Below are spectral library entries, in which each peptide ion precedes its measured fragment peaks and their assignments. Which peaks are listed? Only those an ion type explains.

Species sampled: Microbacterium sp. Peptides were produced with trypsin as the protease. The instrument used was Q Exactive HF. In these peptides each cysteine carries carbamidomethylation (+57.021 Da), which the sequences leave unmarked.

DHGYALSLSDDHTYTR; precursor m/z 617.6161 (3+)
175.1192/11 "y1"
193.0974/10 "GY-CO internal"
221.0913/9 "GY internal"
225.0986/25 "a2"
235.0843/6 "b2-H2O"
253.0927/100 "b2"
292.1289/24 "GYA internal"
310.1154/23 "b3"
439.2282/8 "y3"
540.2794/11 "y4"
544.2173/10 "b5"
657.3065/9 "b6"
677.3336/11 "y5"
994.4289/24 "y8"
1107.4958/6 "y9"
1194.5420/20 "y10"
Match probability: 99%

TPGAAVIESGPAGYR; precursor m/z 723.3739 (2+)
155.0812/16 "PG internal"
171.1131/21 "a2"
175.1191/39 "y1"
199.1080/19 "b2"
226.1189/19 "PGA internal"
256.1295/18 "b3"
297.1559/36 "PGAA internal"
327.1659/37 "b4"
380.1929/36 "b5-H2O"
396.2259/15 "PGAAV internal"
398.2042/21 "b5"
479.2655/13 "b6-H2O"
620.3127/19 "y6"
707.3492/43 "y7"
836.3898/67 "y8"
949.4713/100 "y9"
1048.5325/54 "y10"
1119.5837/65 "y11"
1247.6472/41 "y13"
Match probability: 99%

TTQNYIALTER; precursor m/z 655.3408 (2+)
101.0715/83 "imm Q"
136.0759/12 "imm Y"
175.1061/19 "a2"
175.1196/40 "y1"
185.0920/17 "b2-H2O"
203.1027/48 "b2"
230.1139/11 "TQ internal"
231.0966/10 "TE internal"
405.2100/19 "y3"
518.2962/21 "y4"
589.3316/100 "y5"
702.4161/91 "y6"
865.4726/50 "y7"
979.5212/97 "y8"
1107.5851/16 "y9"
Match probability: 99%

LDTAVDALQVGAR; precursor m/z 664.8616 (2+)
145.0976/8 "TA-CO internal"
155.0814/5 "TA-H2O internal"
171.1130/4 "AV internal"
173.0923/22 "TA internal"
175.1188/18 "y1"
185.1301/5 "AL internal"
201.1236/16 "a2"
229.1179/31 "b2"
270.1090/17 "DTA-H2O internal"
286.1398/6 "AVD internal"
288.1184/14 "DTA internal"
303.1782/15 "y3"
312.1550/27 "b3-H2O"
330.1666/24 "b3"
383.1922/16 "b4-H2O"
387.1895/5 "DTAV internal"
402.2453/15 "y4"
530.3049/22 "y5"
643.3904/22 "y6"
714.4261/40 "y7"
829.4501/100 "y8"
928.5236/61 "y9"
999.5562/22 "y10"
1100.6110/8 "y11"
Match probability: 99%

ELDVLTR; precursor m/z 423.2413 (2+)
72.0815/64 "imm V"
84.0451/6 "imm E-H2O"
86.0971/93 "imm L/I"
88.0399/18 "imm D"
102.0555/25 "a1"
158.0930/5 "y1-NH3"
175.1195/41 "y1"
187.1075/39 "DV-CO internal"
215.1030/4 "DV internal"
215.1391/70 "a2"
225.1237/27 "b2-H2O"
259.1398/6 "y2-NH3"
276.1667/42 "y2"
340.1495/25 "b3-H2O"
372.2276/3 "y3-NH3"
389.2509/100 "y3"
488.3188/30 "y4"
603.3466/58 "y5"
Match probability: 99%